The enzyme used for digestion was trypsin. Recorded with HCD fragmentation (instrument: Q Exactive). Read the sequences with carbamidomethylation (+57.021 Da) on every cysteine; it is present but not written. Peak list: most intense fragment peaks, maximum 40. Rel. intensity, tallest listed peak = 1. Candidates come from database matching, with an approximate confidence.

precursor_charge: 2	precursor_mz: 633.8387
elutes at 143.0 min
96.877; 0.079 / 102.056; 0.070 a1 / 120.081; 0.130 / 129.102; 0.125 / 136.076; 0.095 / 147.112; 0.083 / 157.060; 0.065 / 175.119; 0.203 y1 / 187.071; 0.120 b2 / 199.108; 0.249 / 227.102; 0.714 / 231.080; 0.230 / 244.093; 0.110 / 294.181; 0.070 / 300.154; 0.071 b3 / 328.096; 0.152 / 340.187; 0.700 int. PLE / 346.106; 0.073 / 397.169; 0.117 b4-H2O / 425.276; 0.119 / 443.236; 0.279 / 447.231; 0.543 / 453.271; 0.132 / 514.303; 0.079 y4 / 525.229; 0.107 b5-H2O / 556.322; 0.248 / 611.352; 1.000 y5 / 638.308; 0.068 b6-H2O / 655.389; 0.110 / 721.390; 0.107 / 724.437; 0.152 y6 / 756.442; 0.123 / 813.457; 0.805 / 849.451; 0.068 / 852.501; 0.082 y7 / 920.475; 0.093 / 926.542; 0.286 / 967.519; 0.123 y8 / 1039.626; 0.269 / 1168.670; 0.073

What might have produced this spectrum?
EGLDQLPPLER (confidence 99%)

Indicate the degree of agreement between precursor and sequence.
Since the calculated m/z is 633.8381, the error works out to +1.0 ppm.

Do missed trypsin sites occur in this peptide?
None.